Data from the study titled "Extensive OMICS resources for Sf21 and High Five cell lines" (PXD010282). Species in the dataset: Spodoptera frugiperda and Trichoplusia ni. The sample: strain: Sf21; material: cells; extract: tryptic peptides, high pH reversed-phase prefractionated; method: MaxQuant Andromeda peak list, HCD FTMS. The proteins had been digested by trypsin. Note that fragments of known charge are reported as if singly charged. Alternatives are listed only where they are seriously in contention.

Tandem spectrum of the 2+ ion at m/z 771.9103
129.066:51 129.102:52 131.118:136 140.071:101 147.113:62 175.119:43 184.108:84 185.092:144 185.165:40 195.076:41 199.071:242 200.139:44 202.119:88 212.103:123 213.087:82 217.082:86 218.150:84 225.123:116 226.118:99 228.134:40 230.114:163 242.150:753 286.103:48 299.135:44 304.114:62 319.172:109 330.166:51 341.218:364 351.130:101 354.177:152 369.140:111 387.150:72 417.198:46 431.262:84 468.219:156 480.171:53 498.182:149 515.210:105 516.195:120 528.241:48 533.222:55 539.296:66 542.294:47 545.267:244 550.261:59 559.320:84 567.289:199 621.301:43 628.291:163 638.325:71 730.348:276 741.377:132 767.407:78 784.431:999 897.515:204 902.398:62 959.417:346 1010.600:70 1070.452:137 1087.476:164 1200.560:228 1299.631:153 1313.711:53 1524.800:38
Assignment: QTSSEIIPQQNVAK
Probability correct: 99%
Modifications: none
Formula: C65H111N19O24
Theoretical neutral mass: 1541.8049 Da
Mass error: +0.7 ppm
Explained intensity: 45%
Bonds covered: 8 of 13
Residues whose order the peaks leave open: Q1-T2, S3-E5, P8-Q9, N11-V12
Peak labels: 129.102 y1-18 | 147.113 y1 | 200.139 y2-18 | 202.119 a2 | 212.103 b2-18 | 213.087 b2-17 | 218.150 y2 | 230.114 b2 | 286.103 int. SSE-18 | 299.135 b3-18 | 304.114 int. SSE | 330.166 int. SEI | 354.177 int. PQQ | 387.150 b4-17 | 417.198 int. SSEI | 431.262 y4 | 468.219 int. PQQN | 515.210 b5-18 | 516.195 b5-17 | 533.222 b5 | 542.294 y5-17 | 559.320 y5 | 567.289 int. PQQNV | 628.291 b6-18 | 638.325 int. PQQNVA | 741.377 b7-18 | 767.407 y7-17 | 784.431 y7 | 897.515 y8 | 1010.600 y9 | 1313.711 y12